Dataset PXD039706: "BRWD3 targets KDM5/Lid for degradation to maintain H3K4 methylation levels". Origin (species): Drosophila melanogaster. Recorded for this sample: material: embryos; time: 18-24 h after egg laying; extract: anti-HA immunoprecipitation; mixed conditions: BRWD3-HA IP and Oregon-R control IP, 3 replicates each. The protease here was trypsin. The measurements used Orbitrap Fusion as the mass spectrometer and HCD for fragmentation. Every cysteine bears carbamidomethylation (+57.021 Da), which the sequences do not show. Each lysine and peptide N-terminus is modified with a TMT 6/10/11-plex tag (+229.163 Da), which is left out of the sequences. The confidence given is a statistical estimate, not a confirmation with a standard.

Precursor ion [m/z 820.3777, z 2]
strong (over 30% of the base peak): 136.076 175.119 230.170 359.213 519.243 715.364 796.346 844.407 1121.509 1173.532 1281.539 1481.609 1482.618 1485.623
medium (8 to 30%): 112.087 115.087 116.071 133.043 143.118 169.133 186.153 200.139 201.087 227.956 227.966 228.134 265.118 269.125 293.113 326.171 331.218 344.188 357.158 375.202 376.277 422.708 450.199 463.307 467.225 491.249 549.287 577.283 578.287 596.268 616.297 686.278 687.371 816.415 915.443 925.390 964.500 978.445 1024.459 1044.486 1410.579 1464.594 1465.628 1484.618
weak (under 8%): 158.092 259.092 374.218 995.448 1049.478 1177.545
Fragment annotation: 175.119 -> y1; 467.225 -> y3; 596.268 -> y4; 796.346 -> y6; 925.390 -> y7; 1024.459 -> y8; 1121.509 -> y9; 1281.539 -> y10; 359.213 -> b1; 519.243 -> b2; 616.297 -> b3; 715.364 -> b4; 844.407 -> b5; 915.443 -> b6; 1044.486 -> b7; 1173.532 -> b8; 1465.628 -> b10; 158.092 -> y1-NH3; 450.199 -> y3-NH3; 331.218 -> a1; 491.249 -> a2; 687.371 -> a4; 816.415 -> a5; 201.087 -> internal EA; 259.092 -> internal EE; 265.118 -> internal EY-CO; 293.113 -> internal EY; 326.171 -> internal PVE; 357.158 -> internal CPV; 112.087 -> imm. R-NH3; 133.043 -> imm. C(cam); 136.076 -> imm. Y; 230.170 -> tag ion
Peptide candidates:
1. ECPVEAEEYER: 99%
Formula: C66[13C]4H107N16[15N]O26S | Calculated mass: 1638.7398 Da | Mass error: +0.6 ppm | Intensity explained: 63% | Cleavages seen: 9 of 10 | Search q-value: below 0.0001 | Precursor neutral mass: 1638.741 Da | Stretches of unproven order: Y9-E10